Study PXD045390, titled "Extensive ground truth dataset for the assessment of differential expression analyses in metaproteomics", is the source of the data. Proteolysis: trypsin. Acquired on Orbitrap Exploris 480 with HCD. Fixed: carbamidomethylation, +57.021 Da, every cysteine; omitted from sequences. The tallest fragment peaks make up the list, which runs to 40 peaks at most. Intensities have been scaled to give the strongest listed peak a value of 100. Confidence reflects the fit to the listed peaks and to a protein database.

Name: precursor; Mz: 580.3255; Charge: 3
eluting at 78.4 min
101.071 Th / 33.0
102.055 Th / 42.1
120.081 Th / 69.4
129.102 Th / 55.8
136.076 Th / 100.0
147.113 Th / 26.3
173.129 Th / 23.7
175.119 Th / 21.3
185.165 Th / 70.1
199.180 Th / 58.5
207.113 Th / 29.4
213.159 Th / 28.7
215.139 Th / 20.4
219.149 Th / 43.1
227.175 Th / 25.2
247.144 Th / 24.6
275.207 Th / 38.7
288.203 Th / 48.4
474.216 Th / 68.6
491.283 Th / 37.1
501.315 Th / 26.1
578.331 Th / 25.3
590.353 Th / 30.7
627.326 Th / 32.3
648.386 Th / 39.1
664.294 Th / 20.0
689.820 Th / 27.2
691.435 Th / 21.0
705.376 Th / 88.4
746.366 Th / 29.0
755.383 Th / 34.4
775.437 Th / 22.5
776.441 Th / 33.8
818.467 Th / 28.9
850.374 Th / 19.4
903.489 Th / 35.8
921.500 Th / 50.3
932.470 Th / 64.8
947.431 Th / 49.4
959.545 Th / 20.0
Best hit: VIDHLLTEIDVTDKK - 0.99
Mods: none
Error: +2.0 ppm
Intensity explained: 36%
Bond coverage: 8 of 14
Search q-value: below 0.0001
Measured neutral mass: 1737.955 Da
Assignments:
102.06: imm E
129.10: y1-18
147.11: y1
185.17: a2
213.16: b2
275.21: y2
491.28: y4
578.33: b5
590.35: y5
705.38: y6
818.47: y7
903.49: b8-18
921.50: b8